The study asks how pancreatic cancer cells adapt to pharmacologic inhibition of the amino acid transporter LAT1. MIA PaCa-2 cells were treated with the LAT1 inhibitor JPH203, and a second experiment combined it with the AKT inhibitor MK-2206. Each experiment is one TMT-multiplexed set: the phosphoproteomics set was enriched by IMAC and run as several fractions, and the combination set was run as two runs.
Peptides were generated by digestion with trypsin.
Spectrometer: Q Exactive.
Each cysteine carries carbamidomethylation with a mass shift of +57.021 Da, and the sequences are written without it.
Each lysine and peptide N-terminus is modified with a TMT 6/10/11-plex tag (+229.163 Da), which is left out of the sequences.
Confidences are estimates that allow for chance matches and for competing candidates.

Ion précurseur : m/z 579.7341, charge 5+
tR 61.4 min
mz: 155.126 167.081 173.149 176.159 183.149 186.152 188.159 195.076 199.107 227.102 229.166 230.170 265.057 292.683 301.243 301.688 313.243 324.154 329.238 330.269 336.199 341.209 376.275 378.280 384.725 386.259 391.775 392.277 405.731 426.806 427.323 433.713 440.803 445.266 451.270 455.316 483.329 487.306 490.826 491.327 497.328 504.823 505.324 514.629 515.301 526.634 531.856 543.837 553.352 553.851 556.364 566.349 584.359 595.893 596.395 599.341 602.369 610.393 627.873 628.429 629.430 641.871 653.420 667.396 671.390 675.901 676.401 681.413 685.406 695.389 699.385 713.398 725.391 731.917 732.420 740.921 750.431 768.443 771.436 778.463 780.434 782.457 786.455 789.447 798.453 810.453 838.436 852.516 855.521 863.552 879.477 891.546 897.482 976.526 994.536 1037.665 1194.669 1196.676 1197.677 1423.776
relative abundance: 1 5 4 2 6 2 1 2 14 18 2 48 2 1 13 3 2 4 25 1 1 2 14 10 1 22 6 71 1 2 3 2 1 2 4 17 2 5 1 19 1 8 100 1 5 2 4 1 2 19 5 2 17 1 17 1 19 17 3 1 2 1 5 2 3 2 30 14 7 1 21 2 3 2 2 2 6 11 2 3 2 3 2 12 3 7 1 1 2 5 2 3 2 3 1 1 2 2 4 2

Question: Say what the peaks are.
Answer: 376.28: y1 | 602.37: y3 | 301.69: y3^2 | 433.71: y5^2 | 725.39: y8^2 | 838.44: y10^2 | 329.24: b1 | 392.28: b3^2 | 440.80: b4^2 | 553.85: b6^2 | 610.39: b7^2 | 487.31: y2-H2O | 584.36: y3-H2O | 292.68: y3-H2O^2 | 671.39: y4-H3PO4 | 336.20: y4-H3PO4^2 | 768.44: y5-H3PO4 | 384.73: y5-H3PO4^2 | 897.48: y6-H3PO4 | 627.87: y7-H3PO4^2 | 676.40: y8-H3PO4^2 | 740.92: y9-H3PO4^2 | 789.45: y10-H3PO4^2 | 301.24: a1 | 199.11: internal PE-CO | 227.10: internal PE | 265.06: internal PS[+79.9663] | 324.15: internal PEP | 427.32: internal PK-CO | 455.32: internal PK | 681.41: internal PKPE | 713.40: internal EPKE | 778.46: internal PKPEP | 810.45: internal PEPKE | 891.55: internal PKPEPI | 230.17: cleaved tag

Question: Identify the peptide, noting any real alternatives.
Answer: VPKPEPIPEPKEPS[+79.9663]PEK [0.99]